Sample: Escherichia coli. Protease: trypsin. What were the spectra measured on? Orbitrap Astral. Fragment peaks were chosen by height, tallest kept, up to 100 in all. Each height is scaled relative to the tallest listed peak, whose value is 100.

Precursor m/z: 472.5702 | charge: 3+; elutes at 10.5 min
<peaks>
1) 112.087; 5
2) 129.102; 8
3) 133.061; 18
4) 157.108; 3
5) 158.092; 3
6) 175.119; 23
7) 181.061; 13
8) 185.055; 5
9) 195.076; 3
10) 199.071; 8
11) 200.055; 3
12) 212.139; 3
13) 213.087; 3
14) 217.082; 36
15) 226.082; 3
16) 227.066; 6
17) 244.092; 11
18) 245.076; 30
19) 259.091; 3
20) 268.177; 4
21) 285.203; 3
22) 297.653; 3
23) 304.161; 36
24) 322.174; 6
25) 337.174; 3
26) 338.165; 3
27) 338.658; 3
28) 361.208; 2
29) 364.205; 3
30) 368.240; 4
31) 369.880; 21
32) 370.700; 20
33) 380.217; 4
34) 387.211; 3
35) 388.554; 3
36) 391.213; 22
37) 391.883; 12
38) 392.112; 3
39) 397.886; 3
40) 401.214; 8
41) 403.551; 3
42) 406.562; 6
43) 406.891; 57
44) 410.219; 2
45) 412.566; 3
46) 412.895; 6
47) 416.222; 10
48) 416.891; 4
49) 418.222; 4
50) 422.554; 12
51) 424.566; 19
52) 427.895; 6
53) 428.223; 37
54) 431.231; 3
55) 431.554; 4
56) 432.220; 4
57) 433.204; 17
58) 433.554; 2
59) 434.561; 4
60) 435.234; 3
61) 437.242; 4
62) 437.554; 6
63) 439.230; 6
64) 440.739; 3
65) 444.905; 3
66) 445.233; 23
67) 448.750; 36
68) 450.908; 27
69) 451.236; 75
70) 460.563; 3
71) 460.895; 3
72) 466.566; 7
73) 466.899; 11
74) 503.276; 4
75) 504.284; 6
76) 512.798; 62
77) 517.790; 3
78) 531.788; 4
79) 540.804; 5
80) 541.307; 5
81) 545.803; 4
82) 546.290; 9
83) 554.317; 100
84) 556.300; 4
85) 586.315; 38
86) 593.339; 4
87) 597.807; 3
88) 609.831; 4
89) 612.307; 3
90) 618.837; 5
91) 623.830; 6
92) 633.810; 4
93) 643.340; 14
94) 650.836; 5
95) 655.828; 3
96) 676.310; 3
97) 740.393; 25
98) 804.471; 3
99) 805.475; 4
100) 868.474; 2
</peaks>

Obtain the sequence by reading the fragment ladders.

At charge 3+, a precursor m/z of 472.5702 gives a neutral mass of 1414.689 Da.

y ladder as read from the C-terminus, with water plus a proton (19.018) as the base:
y1 175.119: +156.101 = R
y2 304.161: +129.042 = E
y3 433.204: +129.043 = E
y4 546.290: +113.086 = L/I
y5 643.340: +97.050 = P
y6 740.393: +97.053 = P
From the last y ion up to MH+: 675.30 = an unread stretch

b series | from N-terminus | start H+ (1.007):
b2 245.076: +244.069 = a gap (could be D + E, or M(+15.99) + P, in either order)
b3 392.112: +147.036 = M(+15.99)
b5 676.310: +284.198 = a gap (could be K + R, in either order)

From these steps alone: <gap 244.069>M[Oxidation]<gap 284.198>PPLEER. Each L may be isoleucine.

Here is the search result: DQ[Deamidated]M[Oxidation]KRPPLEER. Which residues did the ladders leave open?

- DQ[Deamidated]: calculated 244.070, observed 244.069
- KR: calculated 284.196, observed 284.198
Peptide mass: 1414.687 Da (calculated).

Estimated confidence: firm
Fragment ions: imm. R-17 112.09; y1-18 157.11; y1-17 158.09; y1 175.12; a2 217.08; b2-18 227.07; b2 245.08; y2 304.16; y5^2 322.17; b5^2 338.66; y6^2 370.70; y9^3 391.21; b3 392.11; y3 433.20; internal PPLE 437.24; y7^2 448.75; precursor-64^3 451.24; precursor-18^3 466.57; precursor-18^3 iso1 466.90; y8-17^2 504.28; y8^2 512.80; y4 546.29; y9-64^2 554.32; y9^2 586.32; b5-64 612.31; y10-64^2 618.84; y5 643.34; y10^2 650.84; b5 676.31; y6 740.39